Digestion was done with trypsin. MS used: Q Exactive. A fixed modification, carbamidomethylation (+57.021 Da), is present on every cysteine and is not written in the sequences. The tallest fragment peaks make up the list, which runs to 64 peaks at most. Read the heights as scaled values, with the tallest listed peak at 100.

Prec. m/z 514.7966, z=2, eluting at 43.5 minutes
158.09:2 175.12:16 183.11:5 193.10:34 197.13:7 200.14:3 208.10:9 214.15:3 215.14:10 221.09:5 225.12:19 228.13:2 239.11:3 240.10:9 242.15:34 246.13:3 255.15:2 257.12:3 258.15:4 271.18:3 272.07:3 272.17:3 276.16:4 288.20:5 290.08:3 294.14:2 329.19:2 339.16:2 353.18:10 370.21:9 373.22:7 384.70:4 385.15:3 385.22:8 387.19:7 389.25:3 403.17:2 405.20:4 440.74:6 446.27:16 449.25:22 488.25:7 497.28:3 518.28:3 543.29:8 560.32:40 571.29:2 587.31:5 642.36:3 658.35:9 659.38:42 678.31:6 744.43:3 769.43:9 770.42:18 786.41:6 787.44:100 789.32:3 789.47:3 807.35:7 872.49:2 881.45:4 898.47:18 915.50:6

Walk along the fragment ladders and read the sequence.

With m/z 514.7966 and charge 2+, the precursor has a neutral mass of 1027.579 Da.

y ions, from the C-terminus, starting at water plus a proton (19.018):
y1 175.12: +156.10 = R
y2 288.20: +113.08 = L/I
y3 389.25: +101.05 = T
y4 446.27: +57.02 = G
y5 560.32: +114.05 = N
y6 659.38: +99.06 = V
y7 787.44: +128.06 = Q
y8 915.50: +128.06 = Q
From the last y ion to the whole peptide (MH+): 113.09 = L/I

The b ions, taken from the N-terminus, build up from a proton (1.007):
b2 242.15: +241.14 = a gap that fits L/I + Q (order open)
b3 370.21: +128.06 = Q

It matches LQQVNGTIR, which is 1027.577 Da by calculation. The masses do not tell L from I, so that choice is not read from the ladders.

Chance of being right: 99%
Marked peaks: 158.09 = y1-NH3, 175.12 = y1, 197.13 = internal TI-H2O, 200.14 = internal QV-CO, 214.15 = a2, 215.14 = internal TI, 225.12 = b2-NH3, 228.13 = internal QV, 242.15 = b2, 257.12 = internal QQ, 271.18 = y2-NH3, 288.20 = y2, 353.18 = b3-NH3, 370.21 = b3, 385.22 = y7-H2O^2+, 389.25 = y3, 446.27 = y4, 449.25 = y8-H2O^2+, 543.29 = y5-NH3, 560.32 = y5, 642.36 = y6-NH3, 659.38 = y6, 769.43 = y7-H2O, 770.42 = y7-NH3, 787.44 = y7, 898.47 = y8-NH3, 915.50 = y8
Apparently also in the isolation window: GYECIEEK (2+, m/z 514.22): 221.09 = b2, 276.16 = y2, 405.20 = y3, 518.28 = y4, 678.31 = y5, 807.35 = y6